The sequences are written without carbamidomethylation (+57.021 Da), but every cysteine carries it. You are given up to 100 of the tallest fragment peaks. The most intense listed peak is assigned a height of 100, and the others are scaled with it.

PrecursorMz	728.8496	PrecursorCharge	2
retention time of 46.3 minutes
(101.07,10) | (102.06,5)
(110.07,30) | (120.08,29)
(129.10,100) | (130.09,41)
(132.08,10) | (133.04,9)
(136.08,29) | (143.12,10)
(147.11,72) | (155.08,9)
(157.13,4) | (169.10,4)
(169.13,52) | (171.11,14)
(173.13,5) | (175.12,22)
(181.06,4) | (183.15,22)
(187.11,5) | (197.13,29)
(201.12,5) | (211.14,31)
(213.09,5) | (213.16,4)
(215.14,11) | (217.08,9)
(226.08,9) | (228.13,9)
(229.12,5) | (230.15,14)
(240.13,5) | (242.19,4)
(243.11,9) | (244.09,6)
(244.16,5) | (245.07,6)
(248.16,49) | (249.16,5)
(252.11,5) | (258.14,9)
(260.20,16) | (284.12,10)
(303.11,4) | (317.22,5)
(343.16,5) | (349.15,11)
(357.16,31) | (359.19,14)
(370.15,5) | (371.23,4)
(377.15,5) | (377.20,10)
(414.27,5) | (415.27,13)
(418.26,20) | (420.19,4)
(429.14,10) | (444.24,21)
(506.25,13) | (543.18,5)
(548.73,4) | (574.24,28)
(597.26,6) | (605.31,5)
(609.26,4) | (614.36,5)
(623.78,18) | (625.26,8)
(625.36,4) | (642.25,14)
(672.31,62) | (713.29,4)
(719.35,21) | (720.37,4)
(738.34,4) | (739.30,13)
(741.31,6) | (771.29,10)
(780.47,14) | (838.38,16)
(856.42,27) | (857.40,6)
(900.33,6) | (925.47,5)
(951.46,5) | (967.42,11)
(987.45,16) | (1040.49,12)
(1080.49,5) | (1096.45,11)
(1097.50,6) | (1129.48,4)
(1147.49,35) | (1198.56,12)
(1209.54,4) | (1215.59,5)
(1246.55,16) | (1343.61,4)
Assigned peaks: 147.11 -> y1, 248.16 -> y2, 377.20 -> y3, 506.25 -> y4, 605.31 -> y5, 719.35 -> y6, 856.42 -> y7, 987.45 -> y8, 1147.49 -> y9, 574.24 -> y9(2+), 1246.55 -> y10, 623.78 -> y10(2+), 1343.61 -> y11, 672.31 -> y11(2+), 211.14 -> b2, 738.34 -> b6, 951.46 -> b8, 1080.49 -> b9, 1209.54 -> b10, 129.10 -> y1-18, 130.09 -> y1-17, 230.15 -> y2-18, 359.19 -> y3-18, 1129.48 -> y9-18, 183.15 -> a2, 169.13 -> internal PV-28, 197.13 -> internal PV, 201.12 -> internal VE-28, 229.12 -> internal VE, 252.11 -> internal HN, 343.16 -> internal NVE, 357.16 -> internal PVC, 429.14 -> internal CMH, 543.18 -> internal CMHN, 625.26 -> internal PVCMH, 739.30 -> internal PVCMHN, 102.06 -> Imm-E, 110.07 -> Imm-H, 133.04 -> Imm-C(cam)
Peptide: IPVCMHNVEETK (0.99)
Mods: only the fixed ones | Calculated monoisotopic mass: 1455.6850 Da | Precursor mass error: -0.3 ppm | Intensity explained: 61% | Observed mass: 1455.685 Da | Order not shown by the fragments: none

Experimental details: Fecal proteins reduced (DTT), alkylated (iodoacetamide), SP3 bead clean-up, trypsin digestion, two peptide elution fractions; nanoLC on Acclaim PepMap C18 coupled via TriVersa NanoMate to Q Exactive HF, full MS 350-1550 m/z at 120,000 resolution, label-free. Sample details: organism: human gut metagenome; material: feces. Proteins were proteolysed with trypsin. The instrument in this experiment was Q Exactive HF.